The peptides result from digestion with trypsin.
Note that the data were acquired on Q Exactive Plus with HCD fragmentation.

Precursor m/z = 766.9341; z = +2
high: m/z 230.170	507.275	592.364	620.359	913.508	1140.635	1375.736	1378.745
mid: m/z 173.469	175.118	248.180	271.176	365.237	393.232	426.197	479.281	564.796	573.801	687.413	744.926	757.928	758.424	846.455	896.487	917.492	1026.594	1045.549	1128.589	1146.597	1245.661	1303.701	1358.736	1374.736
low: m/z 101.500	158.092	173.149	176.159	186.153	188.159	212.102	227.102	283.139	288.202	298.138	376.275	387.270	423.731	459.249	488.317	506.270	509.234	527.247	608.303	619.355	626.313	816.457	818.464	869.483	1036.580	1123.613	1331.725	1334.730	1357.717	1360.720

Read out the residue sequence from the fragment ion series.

The precursor ion (m/z 766.9341, charge 2+) has a neutral mass of 1531.854 Da.

y series (read from the C-terminus; start 19.018, water plus a proton):
y1 175.118: +156.100 = R
y2 288.202: +113.084 = L/I
y3 387.270: +99.068 = V
y4 488.317: +101.047 = T
y6 687.413: +199.096 = a gap that may be A + Q (this step gives no order)
y7 816.457: +129.044 = E
y8 913.508: +97.051 = P
y9 1026.594: +113.086 = L/I
y10 1140.635: +114.041 = N
Gap between the last y ion and the whole peptide (MH+): 392.23 = Y with the terminal +229.16

b ladder from the N-terminus, baseline proton = 1.007:
b1 393.232: +392.225 = Y with the terminal +229.16
b2 507.275: +114.043 = N
b3 620.359: +113.084 = L/I
b5 846.455: +226.096 = a gap that may be E + P (this step gives no order)
b6 917.492: +71.037 = A
b7 1045.549: +128.057 = Q
b8 1146.597: +101.048 = T
b9 1245.661: +99.064 = V
b10 1358.736: +113.075 = L/I
Subtract the last b ion from the whole peptide (MH+, less water): 156.11 = R

Match: (+229.16)-YNIPEAQTVIR, calculated mass 1531.856 Da. The mass differences alone cannot distinguish L from I.

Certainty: confident, 99%
Peak annotations:
913.508	y8
507.275	b2
620.359	b3
230.170	tag ion
592.364	a3
1140.635	y10
175.118	y1
687.413	y6
758.424	prec-NH3 2+
393.232	b1
846.455	b5
917.492	b6
1026.594	y9
757.928	prec-H2O 2+
365.237	a1
1045.549	b7
1146.597	b8
271.176	y2-NH3
479.281	a2
1358.736	b10
1245.661	b9
1128.589	b8-H2O
426.197	int PEAQ
896.487	y8-NH3
1123.613	y10-NH3
227.102	int PE
818.464	a5
298.138	int PEA
816.457	y7
288.202	y2
626.313	int PEAQTV
158.092	y1-NH3
387.270	y3
488.317	y4
527.247	int PEAQT